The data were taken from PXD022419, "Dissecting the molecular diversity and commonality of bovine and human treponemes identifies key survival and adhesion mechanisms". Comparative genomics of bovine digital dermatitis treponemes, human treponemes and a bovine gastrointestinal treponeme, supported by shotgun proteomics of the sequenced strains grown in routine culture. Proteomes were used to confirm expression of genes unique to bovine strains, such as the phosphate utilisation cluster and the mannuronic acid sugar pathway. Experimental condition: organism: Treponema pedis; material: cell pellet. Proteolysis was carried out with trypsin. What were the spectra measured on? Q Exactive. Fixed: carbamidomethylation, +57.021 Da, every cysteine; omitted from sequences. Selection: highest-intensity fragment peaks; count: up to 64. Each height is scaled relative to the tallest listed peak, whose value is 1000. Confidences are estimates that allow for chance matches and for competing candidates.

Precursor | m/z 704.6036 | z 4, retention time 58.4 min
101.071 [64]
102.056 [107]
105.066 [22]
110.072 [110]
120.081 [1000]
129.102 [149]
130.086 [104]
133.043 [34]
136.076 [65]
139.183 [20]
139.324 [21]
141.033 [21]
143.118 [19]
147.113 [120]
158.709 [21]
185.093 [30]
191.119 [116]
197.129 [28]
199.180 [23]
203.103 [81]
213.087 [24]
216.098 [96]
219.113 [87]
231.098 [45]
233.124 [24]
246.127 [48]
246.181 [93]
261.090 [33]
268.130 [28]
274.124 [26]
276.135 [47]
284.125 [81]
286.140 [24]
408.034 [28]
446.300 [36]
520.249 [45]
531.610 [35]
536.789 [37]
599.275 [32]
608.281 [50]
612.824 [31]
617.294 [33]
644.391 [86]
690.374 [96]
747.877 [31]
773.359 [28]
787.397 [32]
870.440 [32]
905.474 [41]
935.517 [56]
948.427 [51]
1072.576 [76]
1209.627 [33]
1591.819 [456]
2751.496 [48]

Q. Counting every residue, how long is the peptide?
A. 26 residues long.

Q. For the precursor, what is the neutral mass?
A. 2814.385 Da, i.e. (m/z − 1.00728) × 4.

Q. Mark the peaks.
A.
147.113 y_1
246.181 y_2
446.300 y_4
644.391 y_6
935.517 y_9
1072.576 y_10
536.789 y_10++
1209.627 y_11
690.374 y_13++
747.877 y_14++
1591.819 y_15
905.474 y_17++
219.113 b_2
276.135 b_3
129.102 y_1-H2O
130.086 y_1-NH3
787.397 y_15-H2O++
773.359 b_7-H2O
191.119 a_2
185.093 int PD-CO
213.087 int PD
216.098 int SQ
246.127 int LC-CO
274.124 int LC
284.125 int PDA
286.140 int DAV
520.249 int PDAVH
101.071 immonium Q
102.056 immonium E
110.072 immonium H
120.081 immonium F
133.043 immonium C(cam)

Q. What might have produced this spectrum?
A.
* FAGLCLESQAFPDAVHHSGFPTSIVK (99%)

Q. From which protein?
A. Aldose 1-epimerase (galM, S6A0Y7, Treponema pedis), residues 331 to 356.